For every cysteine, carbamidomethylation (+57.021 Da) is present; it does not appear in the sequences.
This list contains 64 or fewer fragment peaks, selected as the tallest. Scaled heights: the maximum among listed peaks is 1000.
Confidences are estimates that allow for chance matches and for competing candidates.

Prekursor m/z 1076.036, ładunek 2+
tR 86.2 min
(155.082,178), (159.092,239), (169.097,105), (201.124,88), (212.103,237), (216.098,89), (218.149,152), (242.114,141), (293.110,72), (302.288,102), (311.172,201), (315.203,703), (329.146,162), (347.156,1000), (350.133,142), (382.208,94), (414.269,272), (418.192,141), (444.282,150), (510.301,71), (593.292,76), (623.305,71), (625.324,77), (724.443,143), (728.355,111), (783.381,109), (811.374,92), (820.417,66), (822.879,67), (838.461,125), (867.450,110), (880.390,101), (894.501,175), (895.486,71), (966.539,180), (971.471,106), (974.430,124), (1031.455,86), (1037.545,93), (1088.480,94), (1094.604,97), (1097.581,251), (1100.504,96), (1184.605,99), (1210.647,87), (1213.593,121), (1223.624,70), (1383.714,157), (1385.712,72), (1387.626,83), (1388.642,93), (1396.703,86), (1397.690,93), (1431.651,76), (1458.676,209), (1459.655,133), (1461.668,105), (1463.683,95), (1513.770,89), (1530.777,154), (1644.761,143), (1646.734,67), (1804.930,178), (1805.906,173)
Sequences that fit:
* YEGASLFGLLEDKPAAAAPGSS [90%]
Bonds covered: 10 of 21; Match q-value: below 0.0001; From protein: NAD(P)-binding domain-containing protein (Esi_0047_0087, D7G2A4); Species: Ectocarpus siliculosus; Order not fixed by the main ion series: Y1-E2, A4-L6, G8-L9, D12-K13, P14-A17, P19-S22
Assignments: y4+ at 347.156; internal-PAAA at 311.172; b18+ at 1804.930; y4-H2O+ at 329.146; y15+ at 1383.714; y16+ at 1530.777; b3+ at 350.133; internal-PGS at 242.114; y5+ at 418.192; y13+ at 1213.593; y9+ at 728.355; b17++ at 867.450; y11+ at 971.471; y12+ at 1100.504; internal-PAAAA at 382.208; internal-GAS at 216.098; y16-NH3+ at 1513.770; b2+ at 293.110

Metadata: This one is from Ectocarpus siliculosus. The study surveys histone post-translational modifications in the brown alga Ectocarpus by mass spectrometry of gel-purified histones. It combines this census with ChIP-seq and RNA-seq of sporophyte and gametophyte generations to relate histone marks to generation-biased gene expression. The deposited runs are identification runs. Recorded for this sample: strain: Ec32; material: histones from isolated nuclei; extract: acid-extracted histones, SDS-PAGE gel band, protease digest. Protease for the digest: trypsin. Instrument: Q Exactive HF-X, HCD.